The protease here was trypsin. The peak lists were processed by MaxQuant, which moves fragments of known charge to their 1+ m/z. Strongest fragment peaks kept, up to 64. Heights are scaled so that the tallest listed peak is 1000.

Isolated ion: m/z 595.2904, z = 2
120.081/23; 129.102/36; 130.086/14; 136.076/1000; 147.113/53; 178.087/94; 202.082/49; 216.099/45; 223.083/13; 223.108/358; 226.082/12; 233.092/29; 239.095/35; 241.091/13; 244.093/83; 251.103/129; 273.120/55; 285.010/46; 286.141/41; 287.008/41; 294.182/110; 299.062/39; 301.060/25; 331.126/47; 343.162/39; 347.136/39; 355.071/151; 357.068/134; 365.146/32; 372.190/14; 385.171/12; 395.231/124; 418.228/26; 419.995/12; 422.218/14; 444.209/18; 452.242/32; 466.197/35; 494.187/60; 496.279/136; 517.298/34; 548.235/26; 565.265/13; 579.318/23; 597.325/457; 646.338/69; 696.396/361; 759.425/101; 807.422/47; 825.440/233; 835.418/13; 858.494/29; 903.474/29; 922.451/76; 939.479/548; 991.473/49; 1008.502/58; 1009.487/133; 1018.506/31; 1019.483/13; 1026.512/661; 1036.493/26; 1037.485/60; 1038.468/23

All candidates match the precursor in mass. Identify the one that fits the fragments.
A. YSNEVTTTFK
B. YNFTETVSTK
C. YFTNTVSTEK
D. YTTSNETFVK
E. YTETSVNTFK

A, i.e. YSNEVTTTFK.

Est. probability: 0.99
Peak annotations: 120.081 (imm. F) | 129.102 (y1-H2O) | 130.086 (y1-NH3) | 136.076 (imm. Y) | 147.113 (y1) | 202.082 (SN internal) | 216.099 (NE-CO internal) | 223.108 (a2) | 226.082 (NE-H2O internal) | 233.092 (b2-H2O) | 244.093 (NE internal) | 251.103 (b2) | 294.182 (y2) | 331.126 (SNE internal) | 343.162 (NEV internal) | 347.136 (b3-H2O) | 365.146 (b3) | 395.231 (y3) | 444.209 (NEVT internal) | 466.197 (a4) | 494.187 (b4) | 496.279 (y4) | 579.318 (y5-H2O) | 597.325 (y5) | 696.396 (y6) | 807.422 (y7-H2O) | 825.440 (y7) | 922.451 (y8-NH3) | 939.479 (y8) | 1008.502 (y9-H2O) | 1009.487 (y9-NH3) | 1026.512 (y9)